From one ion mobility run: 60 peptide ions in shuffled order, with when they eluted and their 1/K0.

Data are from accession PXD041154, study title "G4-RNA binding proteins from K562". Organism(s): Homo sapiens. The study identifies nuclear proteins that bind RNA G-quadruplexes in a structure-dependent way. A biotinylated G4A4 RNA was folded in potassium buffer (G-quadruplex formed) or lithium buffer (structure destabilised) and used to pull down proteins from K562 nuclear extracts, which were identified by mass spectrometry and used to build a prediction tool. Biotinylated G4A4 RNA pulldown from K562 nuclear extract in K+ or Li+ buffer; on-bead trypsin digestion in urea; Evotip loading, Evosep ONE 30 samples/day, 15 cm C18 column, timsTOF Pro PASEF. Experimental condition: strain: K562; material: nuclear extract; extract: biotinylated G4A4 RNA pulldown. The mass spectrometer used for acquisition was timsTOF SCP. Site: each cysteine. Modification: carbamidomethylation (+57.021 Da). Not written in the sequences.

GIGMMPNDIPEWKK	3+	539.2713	27.9	0.754
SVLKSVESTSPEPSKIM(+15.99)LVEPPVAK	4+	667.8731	24.6	0.968
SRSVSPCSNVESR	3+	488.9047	9.0	0.729
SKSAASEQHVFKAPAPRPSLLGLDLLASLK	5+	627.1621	34.2	0.917
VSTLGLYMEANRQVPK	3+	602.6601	26.0	0.880
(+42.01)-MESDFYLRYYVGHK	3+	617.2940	33.5	0.842
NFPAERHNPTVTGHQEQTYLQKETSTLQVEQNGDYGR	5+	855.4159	21.5	1.002
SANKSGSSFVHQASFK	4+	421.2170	13.3	0.780
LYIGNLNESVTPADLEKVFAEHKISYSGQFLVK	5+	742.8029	40.7	1.006
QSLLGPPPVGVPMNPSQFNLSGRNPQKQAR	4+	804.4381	30.4	1.019
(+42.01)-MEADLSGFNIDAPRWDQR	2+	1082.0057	39.6	1.206
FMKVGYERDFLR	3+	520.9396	23.1	0.809
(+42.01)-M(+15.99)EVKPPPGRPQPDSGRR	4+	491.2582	10.3	0.832
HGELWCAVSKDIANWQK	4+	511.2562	33.2	0.775
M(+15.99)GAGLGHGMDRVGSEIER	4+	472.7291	17.4	0.809
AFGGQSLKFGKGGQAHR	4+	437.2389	13.3	0.749
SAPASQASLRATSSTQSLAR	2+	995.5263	15.3	1.157
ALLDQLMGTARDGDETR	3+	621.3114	31.9	0.841
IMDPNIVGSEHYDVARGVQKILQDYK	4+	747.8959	34.4	0.952
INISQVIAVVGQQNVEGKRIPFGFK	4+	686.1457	40.9	0.903
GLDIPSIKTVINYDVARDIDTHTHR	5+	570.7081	33.1	0.857
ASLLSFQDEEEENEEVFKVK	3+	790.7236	32.1	0.991
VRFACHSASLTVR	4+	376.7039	15.2	0.747
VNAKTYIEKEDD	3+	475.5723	14.3	0.741
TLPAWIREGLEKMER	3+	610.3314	36.2	0.852
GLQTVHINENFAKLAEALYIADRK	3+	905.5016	37.0	1.132
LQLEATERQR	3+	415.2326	13.1	0.731
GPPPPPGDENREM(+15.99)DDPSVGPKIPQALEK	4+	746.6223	20.0	0.964
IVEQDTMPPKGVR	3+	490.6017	13.1	0.799
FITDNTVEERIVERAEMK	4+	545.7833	28.5	0.808
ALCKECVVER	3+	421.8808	11.5	0.729
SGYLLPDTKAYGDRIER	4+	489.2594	21.8	0.813
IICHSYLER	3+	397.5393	15.0	0.742
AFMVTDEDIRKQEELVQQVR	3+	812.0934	29.9	0.981
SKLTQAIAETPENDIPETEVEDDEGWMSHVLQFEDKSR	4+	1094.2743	38.7	1.019
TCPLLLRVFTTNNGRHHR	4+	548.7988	23.4	0.798
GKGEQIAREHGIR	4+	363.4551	8.6	0.693
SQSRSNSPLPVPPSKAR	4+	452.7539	12.0	0.800
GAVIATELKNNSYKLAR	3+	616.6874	20.5	0.912
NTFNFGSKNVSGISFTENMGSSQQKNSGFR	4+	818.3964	27.9	0.996
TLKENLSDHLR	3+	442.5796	15.1	0.773
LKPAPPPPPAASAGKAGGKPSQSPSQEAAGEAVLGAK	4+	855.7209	16.5	1.038
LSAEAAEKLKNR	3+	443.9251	11.8	0.770
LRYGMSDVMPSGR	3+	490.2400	21.0	0.767
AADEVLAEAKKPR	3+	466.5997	13.2	0.783
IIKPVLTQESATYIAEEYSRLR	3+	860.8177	33.4	1.088
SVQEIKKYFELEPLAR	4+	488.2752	30.3	0.778
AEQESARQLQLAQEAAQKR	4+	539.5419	16.7	0.828
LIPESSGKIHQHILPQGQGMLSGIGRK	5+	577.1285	20.9	0.890
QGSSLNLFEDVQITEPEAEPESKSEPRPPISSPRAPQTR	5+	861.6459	29.1	1.064
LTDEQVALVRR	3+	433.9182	17.1	0.735
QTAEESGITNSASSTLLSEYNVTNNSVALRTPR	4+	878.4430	31.5	1.060
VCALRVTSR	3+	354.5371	12.2	0.726
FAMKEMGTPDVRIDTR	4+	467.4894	22.3	0.826
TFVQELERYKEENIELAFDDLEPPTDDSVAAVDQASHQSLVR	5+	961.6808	41.9	1.148
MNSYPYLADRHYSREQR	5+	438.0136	15.8	0.737
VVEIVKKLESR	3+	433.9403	18.9	0.749
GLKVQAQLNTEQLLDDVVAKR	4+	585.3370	33.0	0.855
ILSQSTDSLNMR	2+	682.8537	19.8	0.954
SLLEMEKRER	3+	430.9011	14.7	0.740